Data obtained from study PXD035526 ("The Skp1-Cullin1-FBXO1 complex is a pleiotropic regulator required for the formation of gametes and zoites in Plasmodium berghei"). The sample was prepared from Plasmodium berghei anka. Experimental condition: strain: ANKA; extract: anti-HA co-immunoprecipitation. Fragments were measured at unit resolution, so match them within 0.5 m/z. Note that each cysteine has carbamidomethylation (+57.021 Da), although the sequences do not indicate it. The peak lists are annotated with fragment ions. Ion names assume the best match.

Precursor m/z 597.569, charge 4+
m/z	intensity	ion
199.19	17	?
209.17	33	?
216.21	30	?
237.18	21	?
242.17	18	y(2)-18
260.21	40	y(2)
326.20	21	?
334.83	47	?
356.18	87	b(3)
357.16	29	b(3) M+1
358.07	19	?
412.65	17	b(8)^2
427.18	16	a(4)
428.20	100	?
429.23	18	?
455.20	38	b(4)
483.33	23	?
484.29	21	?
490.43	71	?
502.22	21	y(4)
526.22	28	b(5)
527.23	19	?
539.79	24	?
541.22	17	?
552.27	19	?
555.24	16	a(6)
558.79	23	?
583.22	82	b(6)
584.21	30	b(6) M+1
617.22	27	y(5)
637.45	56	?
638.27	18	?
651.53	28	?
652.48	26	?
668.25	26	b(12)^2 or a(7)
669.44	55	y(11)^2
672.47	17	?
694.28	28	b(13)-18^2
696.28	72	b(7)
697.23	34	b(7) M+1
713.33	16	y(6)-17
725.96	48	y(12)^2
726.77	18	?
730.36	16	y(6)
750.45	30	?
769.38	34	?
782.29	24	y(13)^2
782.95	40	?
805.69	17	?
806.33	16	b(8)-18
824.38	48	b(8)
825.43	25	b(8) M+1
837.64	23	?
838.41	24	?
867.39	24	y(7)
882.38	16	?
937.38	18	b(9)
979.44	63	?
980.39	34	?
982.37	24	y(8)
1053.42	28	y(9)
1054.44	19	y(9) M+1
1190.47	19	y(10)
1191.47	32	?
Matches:
- FAHVAGLQLIM[+15.9949]HADHLDEIIK, confident
Chemical formula: C108H171N29O30S
Share of listed intensity explained: 50%
Bond coverage: 16 of 20
Order taken from the database: F1-H3, E18-I19, I20-K21